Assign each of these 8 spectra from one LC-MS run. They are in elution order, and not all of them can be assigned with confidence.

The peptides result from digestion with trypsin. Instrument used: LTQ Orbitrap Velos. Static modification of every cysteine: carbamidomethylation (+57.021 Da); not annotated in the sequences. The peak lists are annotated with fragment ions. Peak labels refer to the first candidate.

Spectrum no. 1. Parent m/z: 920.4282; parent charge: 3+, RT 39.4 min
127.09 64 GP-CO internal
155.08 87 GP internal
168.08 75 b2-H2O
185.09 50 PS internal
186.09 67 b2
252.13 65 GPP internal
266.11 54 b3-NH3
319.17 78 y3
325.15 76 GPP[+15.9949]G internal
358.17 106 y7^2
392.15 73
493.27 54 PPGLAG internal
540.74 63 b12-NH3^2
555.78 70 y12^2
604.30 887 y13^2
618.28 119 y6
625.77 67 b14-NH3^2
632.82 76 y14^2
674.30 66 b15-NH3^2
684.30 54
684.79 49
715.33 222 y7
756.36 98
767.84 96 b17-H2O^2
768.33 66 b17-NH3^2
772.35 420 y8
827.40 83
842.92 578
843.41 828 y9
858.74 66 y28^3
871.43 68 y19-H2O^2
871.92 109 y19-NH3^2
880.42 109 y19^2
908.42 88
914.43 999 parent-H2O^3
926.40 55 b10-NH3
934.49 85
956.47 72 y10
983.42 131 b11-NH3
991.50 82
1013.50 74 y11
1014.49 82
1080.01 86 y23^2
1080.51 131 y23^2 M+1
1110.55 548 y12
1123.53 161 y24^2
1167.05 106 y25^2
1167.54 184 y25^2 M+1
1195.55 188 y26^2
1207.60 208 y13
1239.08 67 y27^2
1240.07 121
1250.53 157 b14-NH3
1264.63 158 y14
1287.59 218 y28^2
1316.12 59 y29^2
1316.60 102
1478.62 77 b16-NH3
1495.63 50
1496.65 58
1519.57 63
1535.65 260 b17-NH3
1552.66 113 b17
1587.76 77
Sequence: QGPSGSSGERGPP[+15.9949]GPMGPPGLAGPP[+15.9949]GESGR
Match probability: 0.65
Also possible: none found

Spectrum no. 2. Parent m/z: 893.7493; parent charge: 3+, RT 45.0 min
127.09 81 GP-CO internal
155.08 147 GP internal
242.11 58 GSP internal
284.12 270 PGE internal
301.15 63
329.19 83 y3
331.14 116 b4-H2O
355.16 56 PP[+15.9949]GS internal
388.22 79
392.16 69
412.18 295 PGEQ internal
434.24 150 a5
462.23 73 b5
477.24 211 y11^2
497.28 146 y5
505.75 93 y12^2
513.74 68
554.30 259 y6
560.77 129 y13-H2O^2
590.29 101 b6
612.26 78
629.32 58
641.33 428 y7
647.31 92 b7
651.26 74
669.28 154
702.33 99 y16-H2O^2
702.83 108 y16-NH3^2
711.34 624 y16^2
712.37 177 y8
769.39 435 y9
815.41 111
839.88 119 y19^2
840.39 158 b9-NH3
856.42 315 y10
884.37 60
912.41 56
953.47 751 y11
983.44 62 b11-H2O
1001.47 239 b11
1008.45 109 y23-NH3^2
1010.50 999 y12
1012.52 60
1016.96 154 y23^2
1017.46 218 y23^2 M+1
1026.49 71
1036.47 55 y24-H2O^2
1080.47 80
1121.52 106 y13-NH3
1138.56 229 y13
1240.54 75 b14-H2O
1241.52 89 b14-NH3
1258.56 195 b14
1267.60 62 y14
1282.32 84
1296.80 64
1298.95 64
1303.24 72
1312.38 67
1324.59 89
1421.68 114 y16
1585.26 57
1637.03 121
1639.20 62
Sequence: GFSGLQGPP[+15.9949]GSP[+15.9949]GSPGEQGPSGASGPAGPR
Match probability: 0.70
Also possible: none found

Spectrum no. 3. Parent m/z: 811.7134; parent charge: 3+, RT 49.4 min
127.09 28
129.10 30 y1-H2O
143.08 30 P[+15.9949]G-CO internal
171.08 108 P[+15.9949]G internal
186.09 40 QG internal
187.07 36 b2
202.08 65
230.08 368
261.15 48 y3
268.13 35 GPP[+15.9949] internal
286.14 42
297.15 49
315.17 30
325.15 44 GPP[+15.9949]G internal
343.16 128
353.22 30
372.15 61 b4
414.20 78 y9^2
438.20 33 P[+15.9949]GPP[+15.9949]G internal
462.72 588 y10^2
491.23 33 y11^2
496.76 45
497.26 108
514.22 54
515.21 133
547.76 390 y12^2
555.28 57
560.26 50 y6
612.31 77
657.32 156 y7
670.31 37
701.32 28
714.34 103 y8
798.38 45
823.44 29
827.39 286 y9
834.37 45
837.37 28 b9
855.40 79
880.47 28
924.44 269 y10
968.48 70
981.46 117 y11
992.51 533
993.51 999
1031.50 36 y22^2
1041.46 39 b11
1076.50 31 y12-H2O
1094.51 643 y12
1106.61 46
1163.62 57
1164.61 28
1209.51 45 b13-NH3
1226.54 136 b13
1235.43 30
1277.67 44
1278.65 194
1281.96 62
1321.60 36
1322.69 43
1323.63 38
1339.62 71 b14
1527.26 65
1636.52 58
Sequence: GEQGPP[+15.9949]GPTGFQGLP[+15.9949]GPP[+15.9949]GPP[+15.9949]GEGGK
Match probability: 0.65
Also possible: none found

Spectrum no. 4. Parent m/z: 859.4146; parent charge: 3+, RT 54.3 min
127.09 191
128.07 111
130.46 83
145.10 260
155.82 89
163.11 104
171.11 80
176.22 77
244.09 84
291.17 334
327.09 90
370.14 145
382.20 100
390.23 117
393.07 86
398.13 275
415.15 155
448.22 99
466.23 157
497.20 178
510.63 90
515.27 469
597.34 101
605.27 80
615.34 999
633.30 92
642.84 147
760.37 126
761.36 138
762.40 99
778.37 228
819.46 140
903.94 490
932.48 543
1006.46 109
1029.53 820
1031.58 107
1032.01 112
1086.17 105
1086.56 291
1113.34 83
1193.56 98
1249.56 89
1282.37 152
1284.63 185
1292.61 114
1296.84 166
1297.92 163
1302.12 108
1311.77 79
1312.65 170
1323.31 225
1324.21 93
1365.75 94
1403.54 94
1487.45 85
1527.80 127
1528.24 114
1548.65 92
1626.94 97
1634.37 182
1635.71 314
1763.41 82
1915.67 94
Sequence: no confident match

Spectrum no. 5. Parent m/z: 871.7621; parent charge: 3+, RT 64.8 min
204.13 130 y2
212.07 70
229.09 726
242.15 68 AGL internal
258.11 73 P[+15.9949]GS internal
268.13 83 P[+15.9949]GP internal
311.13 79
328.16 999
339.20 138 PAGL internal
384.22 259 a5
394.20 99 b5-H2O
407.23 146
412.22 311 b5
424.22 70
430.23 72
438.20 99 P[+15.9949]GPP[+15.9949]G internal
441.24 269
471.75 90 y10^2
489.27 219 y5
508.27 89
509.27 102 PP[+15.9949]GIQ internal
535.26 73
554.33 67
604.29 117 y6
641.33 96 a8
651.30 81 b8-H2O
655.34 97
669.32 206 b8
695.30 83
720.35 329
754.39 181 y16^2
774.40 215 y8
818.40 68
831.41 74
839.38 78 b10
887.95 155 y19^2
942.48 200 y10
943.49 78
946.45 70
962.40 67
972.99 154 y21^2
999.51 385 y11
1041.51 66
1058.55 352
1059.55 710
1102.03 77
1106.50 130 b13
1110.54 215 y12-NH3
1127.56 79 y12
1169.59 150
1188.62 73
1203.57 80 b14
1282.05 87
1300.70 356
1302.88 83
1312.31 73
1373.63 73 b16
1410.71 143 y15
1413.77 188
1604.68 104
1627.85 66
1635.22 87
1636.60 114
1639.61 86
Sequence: GPSGLP[+15.9949]GSP[+15.9949]GPP[+15.9949]GPP[+15.9949]GIQGPAGLDGLDGK
Match probability: 0.35
Also possible: none found

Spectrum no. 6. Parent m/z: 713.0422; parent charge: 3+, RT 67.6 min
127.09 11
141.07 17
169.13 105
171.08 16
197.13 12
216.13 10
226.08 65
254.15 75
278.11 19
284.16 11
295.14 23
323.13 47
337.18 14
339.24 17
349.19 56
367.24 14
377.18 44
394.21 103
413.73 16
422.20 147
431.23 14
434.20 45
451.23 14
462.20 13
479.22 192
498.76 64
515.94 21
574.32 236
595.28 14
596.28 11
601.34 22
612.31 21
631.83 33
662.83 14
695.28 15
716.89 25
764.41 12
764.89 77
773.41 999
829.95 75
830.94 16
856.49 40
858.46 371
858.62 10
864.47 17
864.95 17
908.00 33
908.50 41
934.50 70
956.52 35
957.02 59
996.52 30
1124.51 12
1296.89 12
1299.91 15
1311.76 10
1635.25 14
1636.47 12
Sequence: no reliable match

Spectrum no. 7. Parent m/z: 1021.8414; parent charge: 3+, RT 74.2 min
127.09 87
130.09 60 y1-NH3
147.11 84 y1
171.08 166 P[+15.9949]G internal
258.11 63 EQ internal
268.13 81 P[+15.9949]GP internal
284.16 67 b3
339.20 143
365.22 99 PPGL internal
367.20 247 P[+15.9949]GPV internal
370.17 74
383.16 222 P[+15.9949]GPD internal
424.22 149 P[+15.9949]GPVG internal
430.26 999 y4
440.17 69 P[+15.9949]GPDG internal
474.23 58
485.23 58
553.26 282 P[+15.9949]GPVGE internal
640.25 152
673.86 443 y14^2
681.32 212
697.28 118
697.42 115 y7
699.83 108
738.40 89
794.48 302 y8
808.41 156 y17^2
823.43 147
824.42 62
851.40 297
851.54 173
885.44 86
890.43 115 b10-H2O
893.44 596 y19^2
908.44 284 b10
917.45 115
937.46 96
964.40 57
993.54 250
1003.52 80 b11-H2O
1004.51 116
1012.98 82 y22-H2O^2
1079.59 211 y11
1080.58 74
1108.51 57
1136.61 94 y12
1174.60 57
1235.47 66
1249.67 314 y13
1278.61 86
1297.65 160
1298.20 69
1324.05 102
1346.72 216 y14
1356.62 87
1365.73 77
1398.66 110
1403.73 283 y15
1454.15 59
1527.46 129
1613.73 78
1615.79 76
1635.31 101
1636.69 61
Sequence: GIP[+15.9949]GPVGEQGLP[+15.9949]GSP[+15.9949]GPDGPP[+15.9949]GPMGPPGLP[+15.9949]GLK
Match probability: 0.40
Also possible: none found

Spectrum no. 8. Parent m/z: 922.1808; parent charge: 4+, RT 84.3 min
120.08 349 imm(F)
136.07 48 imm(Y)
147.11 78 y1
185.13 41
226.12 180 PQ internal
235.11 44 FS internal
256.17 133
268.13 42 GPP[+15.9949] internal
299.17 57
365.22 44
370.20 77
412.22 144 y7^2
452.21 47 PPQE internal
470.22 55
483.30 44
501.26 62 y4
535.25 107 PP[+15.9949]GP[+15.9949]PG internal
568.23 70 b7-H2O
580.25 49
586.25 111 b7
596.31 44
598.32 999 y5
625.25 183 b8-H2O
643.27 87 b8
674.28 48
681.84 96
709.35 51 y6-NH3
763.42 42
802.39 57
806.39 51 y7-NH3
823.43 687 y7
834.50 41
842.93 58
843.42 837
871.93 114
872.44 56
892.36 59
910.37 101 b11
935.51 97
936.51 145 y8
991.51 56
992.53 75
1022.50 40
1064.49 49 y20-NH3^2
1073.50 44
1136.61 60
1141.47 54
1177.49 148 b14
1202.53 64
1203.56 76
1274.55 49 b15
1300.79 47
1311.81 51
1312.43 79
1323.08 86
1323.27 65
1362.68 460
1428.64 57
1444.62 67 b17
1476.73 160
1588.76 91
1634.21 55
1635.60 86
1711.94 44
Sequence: TGDSGPAGPP[+15.9949]GP[+15.9949]PGPP[+15.9949]GPPGPPSGGYDFSFLPQPPQEK
Match probability: 0.15
Also possible: TGDSGPAGP[+15.9949]PGPP[+15.9949]GPP[+15.9949]GPPGPPSGGYDFSFLPQPPQEK (0.15)
Localization is not certain.